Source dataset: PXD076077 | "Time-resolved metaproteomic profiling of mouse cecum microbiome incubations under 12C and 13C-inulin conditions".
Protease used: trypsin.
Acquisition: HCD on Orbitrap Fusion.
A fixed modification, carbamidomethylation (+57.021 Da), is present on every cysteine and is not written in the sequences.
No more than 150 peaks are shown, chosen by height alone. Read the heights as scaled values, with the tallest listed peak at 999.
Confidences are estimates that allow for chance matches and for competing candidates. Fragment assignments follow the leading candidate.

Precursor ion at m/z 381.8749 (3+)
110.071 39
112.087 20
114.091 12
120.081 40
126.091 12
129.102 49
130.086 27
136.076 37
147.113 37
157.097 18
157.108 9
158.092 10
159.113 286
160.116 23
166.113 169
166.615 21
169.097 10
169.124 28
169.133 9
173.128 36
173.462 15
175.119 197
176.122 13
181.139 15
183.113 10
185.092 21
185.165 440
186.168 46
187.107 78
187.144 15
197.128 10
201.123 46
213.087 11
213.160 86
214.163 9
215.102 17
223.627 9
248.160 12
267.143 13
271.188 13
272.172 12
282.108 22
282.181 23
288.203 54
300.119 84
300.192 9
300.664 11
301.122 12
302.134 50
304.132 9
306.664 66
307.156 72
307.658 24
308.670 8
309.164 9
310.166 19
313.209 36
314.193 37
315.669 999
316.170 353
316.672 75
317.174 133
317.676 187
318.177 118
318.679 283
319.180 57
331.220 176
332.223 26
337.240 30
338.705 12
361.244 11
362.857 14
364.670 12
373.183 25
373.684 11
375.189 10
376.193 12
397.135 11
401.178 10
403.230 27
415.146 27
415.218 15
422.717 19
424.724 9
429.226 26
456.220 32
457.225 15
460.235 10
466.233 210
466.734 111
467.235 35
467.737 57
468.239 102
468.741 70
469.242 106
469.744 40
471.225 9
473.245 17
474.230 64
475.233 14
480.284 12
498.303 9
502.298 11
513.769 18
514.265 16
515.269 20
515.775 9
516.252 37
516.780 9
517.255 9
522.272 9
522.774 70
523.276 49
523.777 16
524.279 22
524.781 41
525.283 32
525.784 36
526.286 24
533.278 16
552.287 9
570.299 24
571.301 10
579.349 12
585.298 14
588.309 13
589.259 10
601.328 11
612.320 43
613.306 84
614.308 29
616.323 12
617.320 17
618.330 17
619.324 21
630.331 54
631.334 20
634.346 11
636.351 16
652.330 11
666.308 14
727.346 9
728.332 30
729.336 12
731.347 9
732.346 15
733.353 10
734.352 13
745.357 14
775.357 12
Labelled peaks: 112.087 is immonium R-NH3, 157.097 is int(PS-CO), 157.108 is y1-H2O+, 158.092 is y1-NH3+, 159.113 is int(SV-CO), 160.116 is int(SV-CO) isotope, 166.113 is y2++, 166.615 is y2++ isotope, 169.097 is int(SV-H2O), 173.128 is int(LS-CO), 175.119 is y1+, 176.122 is y1+ isotope, 183.113 is int(LS-H2O), 185.092 is int(PS), 185.165 is a2+, 186.168 is a2+ isotope, 187.107 is int(SV), 201.123 is int(LS), 213.087 is int(DP), 213.160 is b2+, 214.163 is b2+ isotope, 215.102 is int(VD), 223.627 is y3++, 267.143 is y4++, 282.108 is int(DPS-H2O), 282.181 is b3-H2O+, 300.119 is int(DPS), 300.192 is b3+, 301.122 is int(DPS) isotope, 302.134 is int(SVD), 306.664 is y5-H2O++, 307.156 is y5-NH3++, 307.658 is y5-NH3++ isotope, 313.209 is y2-H2O+, 314.193 is y2-NH3+, 315.669 is y5++, 316.170 is y5++ isotope, 316.672 is y5++ 2nd isotope, 331.220 is y2+, 332.223 is y2+ isotope, 364.670 is y6-NH3++, 373.183 is y6++, 373.684 is y6++ isotope, 415.146 is int(DPSD), 415.218 is int(LSVD), 422.717 is y7++, 456.220 is int(PSDR), 457.225 is int(PSDR) isotope, 466.233 is y8++, 466.734 is y8++ isotope, 467.235 is y8++ 2nd isotope, 513.769 is y9-H2O++, 515.269 is y4-H2O+, 516.252 is y4-NH3+, 517.255 is y4-NH3+ isotope, 522.774 is y9++, 523.276 is y9++ isotope, 523.777 is y9++ 2nd isotope, 533.278 is y4+, 612.320 is y5-H2O+, 613.306 is y5-NH3+, 614.308 is y5-NH3+ isotope, 630.331 is y5+, 631.334 is y5+ isotope, 727.346 is y6-H2O+, 728.332 is y6-NH3+, 729.336 is y6-NH3+ isotope, 745.357 is y6+
Call: VLSVDPSDRR
Reliability: 99%
Theoretical neutral mass: 1142.6044 Da
Precursor mass error: -1.3 ppm
Matched intensity: 66%
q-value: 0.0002
Measured neutral mass: 1142.603 Da
Stretches of unproven order: none